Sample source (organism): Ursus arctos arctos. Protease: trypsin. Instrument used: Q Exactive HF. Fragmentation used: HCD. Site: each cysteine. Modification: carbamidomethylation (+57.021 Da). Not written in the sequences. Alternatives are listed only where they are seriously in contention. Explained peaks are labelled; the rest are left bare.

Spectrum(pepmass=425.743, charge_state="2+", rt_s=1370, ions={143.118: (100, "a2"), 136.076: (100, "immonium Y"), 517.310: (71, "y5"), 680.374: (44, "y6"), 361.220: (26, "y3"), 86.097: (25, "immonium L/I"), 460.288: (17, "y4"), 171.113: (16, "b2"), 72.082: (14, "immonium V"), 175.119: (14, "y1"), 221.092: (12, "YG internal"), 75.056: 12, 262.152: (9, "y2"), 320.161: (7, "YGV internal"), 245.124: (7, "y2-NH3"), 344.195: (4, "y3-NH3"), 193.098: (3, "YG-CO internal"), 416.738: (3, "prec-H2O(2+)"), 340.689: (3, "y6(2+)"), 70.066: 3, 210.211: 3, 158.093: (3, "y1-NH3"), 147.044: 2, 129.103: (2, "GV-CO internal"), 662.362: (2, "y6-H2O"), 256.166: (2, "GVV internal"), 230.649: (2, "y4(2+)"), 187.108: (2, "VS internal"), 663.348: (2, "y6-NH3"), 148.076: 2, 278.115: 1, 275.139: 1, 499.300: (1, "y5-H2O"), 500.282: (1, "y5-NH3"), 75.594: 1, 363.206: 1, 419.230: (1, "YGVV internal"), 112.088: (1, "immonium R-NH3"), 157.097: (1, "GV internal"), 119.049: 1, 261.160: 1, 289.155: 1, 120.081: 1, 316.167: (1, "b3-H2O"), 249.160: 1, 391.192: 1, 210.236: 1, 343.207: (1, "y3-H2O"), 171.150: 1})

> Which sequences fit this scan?
GIYGVVSR (prob. 99%)

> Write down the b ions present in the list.
b2.

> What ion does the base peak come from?
Ion a2 is the peak at m/z 143.118: the first 2 residues (GI), charge 1+, minus CO.